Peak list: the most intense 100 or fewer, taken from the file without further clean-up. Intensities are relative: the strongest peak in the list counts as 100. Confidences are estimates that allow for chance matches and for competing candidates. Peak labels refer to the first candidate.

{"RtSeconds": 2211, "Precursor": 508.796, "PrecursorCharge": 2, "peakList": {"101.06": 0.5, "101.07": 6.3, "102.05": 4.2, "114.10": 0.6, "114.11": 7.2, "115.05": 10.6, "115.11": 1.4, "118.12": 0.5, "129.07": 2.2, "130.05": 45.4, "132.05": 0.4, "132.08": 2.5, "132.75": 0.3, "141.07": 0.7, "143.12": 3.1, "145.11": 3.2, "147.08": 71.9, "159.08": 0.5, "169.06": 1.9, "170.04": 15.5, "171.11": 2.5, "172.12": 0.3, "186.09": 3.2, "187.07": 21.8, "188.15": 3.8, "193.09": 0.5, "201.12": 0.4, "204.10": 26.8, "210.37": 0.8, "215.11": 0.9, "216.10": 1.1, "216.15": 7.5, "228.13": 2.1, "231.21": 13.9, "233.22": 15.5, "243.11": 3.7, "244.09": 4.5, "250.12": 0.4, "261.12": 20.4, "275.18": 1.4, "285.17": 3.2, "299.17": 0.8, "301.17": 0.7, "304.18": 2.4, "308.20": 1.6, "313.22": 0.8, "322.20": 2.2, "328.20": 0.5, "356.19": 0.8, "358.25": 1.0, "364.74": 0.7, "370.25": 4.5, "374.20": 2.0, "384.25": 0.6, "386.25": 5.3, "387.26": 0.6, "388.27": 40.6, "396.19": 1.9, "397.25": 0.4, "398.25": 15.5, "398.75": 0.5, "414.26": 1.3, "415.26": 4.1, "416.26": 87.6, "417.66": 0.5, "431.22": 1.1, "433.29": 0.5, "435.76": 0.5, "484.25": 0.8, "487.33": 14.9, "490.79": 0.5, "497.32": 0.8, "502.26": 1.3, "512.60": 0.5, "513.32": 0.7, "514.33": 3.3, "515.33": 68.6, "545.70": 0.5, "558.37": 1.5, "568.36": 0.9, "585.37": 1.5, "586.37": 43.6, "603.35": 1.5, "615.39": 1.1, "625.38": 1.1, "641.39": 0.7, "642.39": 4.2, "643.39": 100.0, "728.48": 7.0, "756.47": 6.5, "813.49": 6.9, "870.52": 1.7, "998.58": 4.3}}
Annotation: {"101.07": "imm(Q)", "114.10": "reporter ion", "114.11": "reporter ion", "115.05": "internal GG", "115.11": "reporter ion", "129.07": "y1-H2O", "130.05": "y1-NH3", "143.12": "internal VA-CO", "145.11": "tag ion", "147.08": "y1", "171.11": "internal VA", "172.12": "internal VA M+1", "186.09": "y2-H2O", "187.07": "y2-NH3", "188.15": "a1", "201.12": "internal SI", "204.10": "y2", "216.15": "b1", "228.13": "internal VAG", "243.11": "y3-H2O", "244.09": "y3-NH3", "261.12": "y3", "275.18": "a2", "285.17": "b2-H2O", "299.17": "internal AGIG", "356.19": "y4-H2O", "374.20": "y4", "388.27": "a3", "398.25": "b3-H2O", "416.26": "b3", "431.22": "y5", "487.33": "a4", "497.32": "b4-H2O", "502.26": "y6", "515.33": "b4", "558.37": "a5", "568.36": "b5-H2O", "586.37": "b5", "615.39": "a6", "625.38": "b6-H2O", "643.39": "b6", "728.48": "a7", "756.47": "b7", "813.49": "b8", "870.52": "b9"}
Candidate sequences:
  [iTRAQ4plex]-ASIVAGIGGQ: almost certain
Formula: C41[13C]3H77N12[15N]O14 | Explained intensity: 86% | Cleavages seen: 8 of 9 | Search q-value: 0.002 | Measured neutral mass: 1015.577 Da | Specificity: one end was not made by the enzyme | Order not shown by the fragments: S2-I3

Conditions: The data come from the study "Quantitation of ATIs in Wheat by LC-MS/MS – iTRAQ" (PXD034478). Organisms in this study: Triticum aestivum and Triticum turgidum subsp. durum. Sample conditions: material: wholemeal flour (grain); extract: total extractable protein (50% 1-propanol, Tris-HCl, DTT), tryptic peptides; itraq mix: control cultivar (114, 116) and ATI-silenced line (115, 117). Digestion of the proteins employed trypsin. Measured on Q Exactive HF.